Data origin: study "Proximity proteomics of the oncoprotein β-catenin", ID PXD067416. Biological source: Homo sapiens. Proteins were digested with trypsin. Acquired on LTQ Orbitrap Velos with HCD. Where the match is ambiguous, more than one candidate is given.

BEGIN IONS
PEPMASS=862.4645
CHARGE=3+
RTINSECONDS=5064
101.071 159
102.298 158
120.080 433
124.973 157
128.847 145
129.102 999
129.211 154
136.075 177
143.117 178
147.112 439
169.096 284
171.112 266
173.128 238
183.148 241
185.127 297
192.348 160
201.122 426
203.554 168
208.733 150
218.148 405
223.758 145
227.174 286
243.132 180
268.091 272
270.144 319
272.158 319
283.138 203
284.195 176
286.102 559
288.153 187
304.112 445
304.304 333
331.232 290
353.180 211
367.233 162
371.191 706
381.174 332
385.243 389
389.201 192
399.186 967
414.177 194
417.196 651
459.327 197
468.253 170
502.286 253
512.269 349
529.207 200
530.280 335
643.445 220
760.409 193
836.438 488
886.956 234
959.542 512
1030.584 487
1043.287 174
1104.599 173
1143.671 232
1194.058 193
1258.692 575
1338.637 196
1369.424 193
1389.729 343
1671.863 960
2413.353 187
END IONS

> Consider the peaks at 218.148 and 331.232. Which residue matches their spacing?
A residue mass of 113.084, that of leucine or isoleucine (L/I), matches the observed gap of 113.084.

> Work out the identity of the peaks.
- y1-H2O, 129.102
- int. AV-CO, 143.117
- y1, 147.112
- int. PA, 169.096
- int. AV, 171.112
- int. LA, 185.127
- y2-NH3, 201.122
- y2, 218.148
- int. LI, 227.174
- int. TPA, 270.144
- int. AVT, 272.158
- int. PAN, 283.138
- int. LAV, 284.195
- b3-H2O, 286.102
- int. SSL, 288.153
- b3, 304.112
- y3, 331.232
- int. LAVT, 385.243
- a4, 389.201
- b4-H2O, 399.186
- int. PANM, 414.177
- b4, 417.196
- y4, 459.327
- a5, 502.286
- b5-H2O, 512.269
- int. PANMD, 529.207
- b5, 530.280
- y6, 643.445
- y16 2+, 836.438
- y17 2+, 886.956
- y9, 959.542
- y10, 1030.584
- y11, 1143.671
- y12, 1258.692
- y13, 1389.729
- y16, 1671.863

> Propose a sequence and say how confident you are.
ESSLILAVTPANMDLANSDALKLAK
Confidence: almost certain, 99%

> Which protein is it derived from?
Dynamin-2 (DNM2, P50570), residues 167 to 191.